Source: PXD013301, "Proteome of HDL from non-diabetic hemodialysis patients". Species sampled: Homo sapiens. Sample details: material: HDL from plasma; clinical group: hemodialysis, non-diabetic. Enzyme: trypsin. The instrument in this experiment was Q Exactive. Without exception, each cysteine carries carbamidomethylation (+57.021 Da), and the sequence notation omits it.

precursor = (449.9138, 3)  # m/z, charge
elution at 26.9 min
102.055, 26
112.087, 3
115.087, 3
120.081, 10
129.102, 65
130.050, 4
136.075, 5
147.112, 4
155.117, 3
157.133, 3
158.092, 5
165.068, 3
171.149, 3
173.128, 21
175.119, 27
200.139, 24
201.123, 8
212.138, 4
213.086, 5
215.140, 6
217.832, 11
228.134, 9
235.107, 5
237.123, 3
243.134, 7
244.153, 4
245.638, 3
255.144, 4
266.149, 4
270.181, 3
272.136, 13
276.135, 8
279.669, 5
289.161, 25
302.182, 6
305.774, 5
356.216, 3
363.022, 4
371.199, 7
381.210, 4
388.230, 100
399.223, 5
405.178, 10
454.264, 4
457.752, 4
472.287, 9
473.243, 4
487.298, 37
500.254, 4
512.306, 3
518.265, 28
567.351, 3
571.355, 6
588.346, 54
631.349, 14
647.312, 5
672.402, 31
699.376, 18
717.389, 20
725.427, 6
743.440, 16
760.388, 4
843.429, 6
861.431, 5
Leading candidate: M[Oxidation]KELLETVVNR
Posterior probability: 0.98
Formula: C57H102N16O19S
Monoisotopic mass: 1346.7228 Da
Explained intensity: 64%
Organism: Homo sapiens
Precursor neutral mass: 1346.720 Da
Order taken from the database: M1-K2
Marked peaks: 102.055 imm E, 112.087 imm R-NH3, 158.092 y1-NH3, 173.128 int TV-CO, 175.119 y1, 201.123 int TV, 212.138 b2-CH4SO, 215.140 int EL-CO, 243.134 int EL, 244.153 y4++, 272.136 y2-NH3, 276.135 b2, 289.161 y2, 356.216 int ELL, 371.199 y3-NH3, 388.230 y3, 405.178 b3, 454.264 b4-CH4SO, 472.287 y8++, 487.298 y4, 500.254 b4-H2O, 518.265 b4, 567.351 b5-CH4SO, 588.346 y5, 631.349 b5, 699.376 y6-H2O, 717.389 y6, 760.388 b6, 843.429 b7-H2O, 861.431 b7